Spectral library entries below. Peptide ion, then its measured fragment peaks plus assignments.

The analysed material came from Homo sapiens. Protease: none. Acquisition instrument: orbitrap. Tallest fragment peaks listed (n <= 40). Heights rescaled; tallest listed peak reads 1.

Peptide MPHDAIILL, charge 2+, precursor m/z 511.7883
778.383 [0.19]
777.453 [0.63]
759.443 [0.38]
749.458 [0.34]
741.434 [0.12]
731.448 [0.10]
665.310 [0.77] = b6
664.369 [0.55]
646.358 [0.41]
637.315 [0.31] = a6
636.375 [0.12]
628.347 [0.30]
589.374 [0.12]
577.336 [0.10]
552.225 [0.40] = b5
550.301 [0.11]
534.267 [0.33] = internal PHDAI
506.275 [0.10]
481.187 [0.13] = b4
476.289 [0.15]
469.221 [0.15]
458.277 [0.10]
437.216 [0.38] = internal HDAI
421.184 [0.23] = internal PHDA
409.220 [0.12]
389.256 [0.21]
389.205 [0.12]
371.244 [0.10]
371.194 [0.18]
350.147 [0.16] = internal PHD
324.131 [0.29] = internal HDA
253.094 [0.18]
245.187 [0.56] = y2
199.181 [0.13]
197.166 [0.10]
166.087 [0.10]
136.076 [0.20]
132.102 [1.00] = y1
129.103 [0.37]
120.081 [0.38]
Estimated probability: 99%

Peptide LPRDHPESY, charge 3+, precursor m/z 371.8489
950.518 [0.04]
845.428 [0.08] = b7
817.434 [0.12] = a7
716.385 [0.04] = b6
619.335 [0.47] = b5
607.035 [0.26]
599.117 [0.10]
599.047 [0.05]
591.338 [0.27] = a5
571.014 [1.00]
538.951 [0.07]
506.248 [0.13] = internal PRDH
482.274 [0.10] = b4
478.255 [0.04]
374.082 [0.09]
356.072 [0.88]
354.211 [0.05]
354.187 [0.04]
352.677 [0.04]
340.039 [0.04]
314.135 [0.09] = internal PES
313.165 [0.04]
309.066 [0.04]
303.021 [0.09]
296.126 [0.04] = internal PES-H2O
285.011 [0.39]
257.102 [0.06]
231.124 [0.41]
227.103 [0.08]
212.103 [0.04]
199.108 [0.06]
182.082 [0.07] = y1
175.097 [0.09]
169.098 [0.05]
165.055 [0.11]
147.066 [0.07]
136.076 [0.68] = imm. Y
133.086 [0.05]
129.103 [0.18]
120.081 [0.06]
Estimated probability: 99%

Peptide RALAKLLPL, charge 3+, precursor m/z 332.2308
993.728 [0.06]
863.565 [0.04]
835.585 [0.20]
766.527 [0.56] = b7
764.488 [0.09]
738.533 [1.00] = a7
736.492 [0.09]
722.503 [0.07]
653.447 [0.38] = b6
637.411 [0.09]
635.433 [0.48] = b6-H2O
625.449 [0.13] = a6
540.361 [0.21] = b5
429.292 [0.06]
412.266 [0.04] = b4
315.179 [0.06]
308.900 [0.12]
297.169 [0.07]
297.133 [0.06]
279.159 [0.05]
269.174 [0.05]
229.154 [0.11] = y2
228.145 [0.03] = b2
228.080 [0.06]
199.180 [0.08]
169.086 [0.05]
167.154 [0.04]
132.102 [0.07] = y1
130.790 [0.06]
130.779 [0.09]
130.754 [0.04]
111.117 [0.04]
100.112 [0.26]
98.985 [0.04]
88.076 [0.11]
86.097 [0.40] = imm. L/I
83.705 [0.07]
83.698 [0.08]
72.081 [0.05]
70.066 [0.71] = imm. P
Estimated probability: 99%

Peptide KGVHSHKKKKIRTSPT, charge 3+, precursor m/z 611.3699
1832.098 [1.00] = prec
1815.078 [0.18]
1797.063 [0.02]
1770.089 [0.02]
1731.048 [0.01]
1704.004 [0.19] = y15
1646.983 [0.02] = y14
1597.975 [0.02] = b14-H2O
1547.904 [0.07] = y13
1410.859 [0.04] = y12
1323.821 [0.01] = y11
1186.764 [0.01] = y10
1058.672 [0.04] = y9
1030.627 [0.03] = b9
930.573 [0.06] = y8
902.531 [0.03] = b8
802.479 [0.04] = y7
774.436 [0.02] = b7
674.383 [0.02] = y6
646.341 [0.01] = b6
605.370 [0.02] = prec-H2O 3+
591.384 [0.01]
217.119 [0.01] = y2
130.749 [0.01]
129.103 [0.09]
Estimated probability: 99%

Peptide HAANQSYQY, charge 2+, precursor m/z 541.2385
772.340 [0.07] = b7
755.320 [0.03] = b7-NH3
754.329 [0.06] = b7-H2O
744.344 [0.08] = a7
727.317 [0.03]
726.336 [0.04]
609.276 [0.27] = b6
592.256 [0.10]
591.265 [0.58] = b6-H2O
581.280 [0.04] = a6
574.238 [0.07]
557.211 [0.18]
546.243 [0.04]
522.243 [0.25] = b5
505.217 [0.05] = b5-NH3
411.211 [0.16]
394.184 [0.18] = b4
310.141 [0.04] = y2
293.115 [0.17] = y2-NH3
292.130 [0.34] = y2-H2O
287.623 [0.10]
282.138 [0.03]
280.141 [0.09] = b3
265.112 [0.03]
262.131 [0.08] = b3-H2O
261.625 [0.05] = b5 2+
247.628 [0.03]
247.109 [0.12]
226.156 [0.04]
223.109 [0.10]
209.104 [0.27] = b2
182.082 [0.24] = y1
181.109 [0.07] = a2
181.098 [0.06]
181.061 [0.03]
165.055 [0.15]
147.045 [0.03]
136.076 [1.00] = imm. Y
129.103 [0.45]
120.081 [0.05]
Estimated probability: 99%